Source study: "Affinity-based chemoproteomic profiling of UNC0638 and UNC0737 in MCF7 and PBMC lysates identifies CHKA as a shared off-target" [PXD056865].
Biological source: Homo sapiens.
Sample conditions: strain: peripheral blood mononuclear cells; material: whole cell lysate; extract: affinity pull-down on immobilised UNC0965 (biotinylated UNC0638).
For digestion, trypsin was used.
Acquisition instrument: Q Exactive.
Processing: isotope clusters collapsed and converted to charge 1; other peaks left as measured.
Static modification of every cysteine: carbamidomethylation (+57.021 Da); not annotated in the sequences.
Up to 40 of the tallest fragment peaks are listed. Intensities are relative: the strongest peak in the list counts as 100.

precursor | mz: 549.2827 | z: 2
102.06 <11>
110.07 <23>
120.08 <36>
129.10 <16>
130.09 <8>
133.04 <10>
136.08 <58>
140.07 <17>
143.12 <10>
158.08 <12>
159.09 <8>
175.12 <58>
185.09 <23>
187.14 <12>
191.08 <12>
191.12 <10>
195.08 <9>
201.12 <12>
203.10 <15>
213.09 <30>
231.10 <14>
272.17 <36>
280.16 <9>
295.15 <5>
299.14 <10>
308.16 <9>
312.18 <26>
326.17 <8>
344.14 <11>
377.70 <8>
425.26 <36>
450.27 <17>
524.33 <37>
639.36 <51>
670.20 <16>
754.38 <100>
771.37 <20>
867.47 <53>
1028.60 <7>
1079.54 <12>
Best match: ETLDDVLHR 99%
Elemental formula: C46H76N14O17
Calculated mass: 1096.5513 Da
Explained intensity: 56%
Backbone bonds with an ion: 7 of 8
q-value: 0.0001
Protein match: Capping protein, Arp2/3 and myosin-I linker protein 2 (CARMIL2, Q6F5E8)
Taxon: Homo sapiens
Fragment annotation:
m/z 102.06: a1
m/z 110.07: H immonium
m/z 175.12: y1
m/z 203.10: a2
m/z 213.09: b2-H2O
m/z 231.10: b2
m/z 295.15: y2-NH3
m/z 312.18: y2
m/z 326.17: b3-H2O
m/z 344.14: internal LDD
m/z 377.70: y6++
m/z 425.26: y3
m/z 524.33: y4
m/z 639.36: y5
m/z 754.38: y6
m/z 867.47: y7